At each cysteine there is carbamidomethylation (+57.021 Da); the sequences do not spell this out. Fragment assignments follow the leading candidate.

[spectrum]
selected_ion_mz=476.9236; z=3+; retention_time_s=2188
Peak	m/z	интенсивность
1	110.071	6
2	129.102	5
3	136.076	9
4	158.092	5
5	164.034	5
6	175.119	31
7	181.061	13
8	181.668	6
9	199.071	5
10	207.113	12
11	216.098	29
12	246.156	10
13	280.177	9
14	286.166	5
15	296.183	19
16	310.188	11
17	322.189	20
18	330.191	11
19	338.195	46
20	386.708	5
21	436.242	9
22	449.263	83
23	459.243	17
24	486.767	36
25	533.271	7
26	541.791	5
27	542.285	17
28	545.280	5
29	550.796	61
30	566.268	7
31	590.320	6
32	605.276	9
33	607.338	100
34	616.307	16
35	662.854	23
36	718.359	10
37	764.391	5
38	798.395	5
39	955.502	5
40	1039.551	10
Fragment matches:
ion	m/z
y1 +R	175.12
y6	616.31
y7^2 +R	386.71
y8^2 +V	436.24
y9^2 +T	486.77
y10^2 +Q	550.80
y11^2 +L	607.34
b2 +SQ	216.10
y1-NH3	158.09
y9-NH3	955.50
y10-H2O^2	541.79
y10-NH3^2	542.29
y12-NH3^2	662.85
b2-NH3	199.07
Putative peptide: SQLQTVRPSAADR
Estimated probability: 99%
Mods: none | Formula: C58H101N21O21 | Theoretical neutral mass: 1427.7481 Da | Bonds covered: 7 of 12 | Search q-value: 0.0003 | Source protein: ECF RNA polymerase sigma factor SigG (sigG, P9WGG5) | Location: 230-242 | Species: Mycobacterium tuberculosis | Measured neutral mass: 1427.749 Da | Stretches of unproven order: S1-Q2, P8-D12

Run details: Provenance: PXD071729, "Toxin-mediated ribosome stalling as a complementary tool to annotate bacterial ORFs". Sample from Mycobacterium tuberculosis H37Rv. The proteins had been digested by trypsin. Acquisition was done on Orbitrap Eclipse.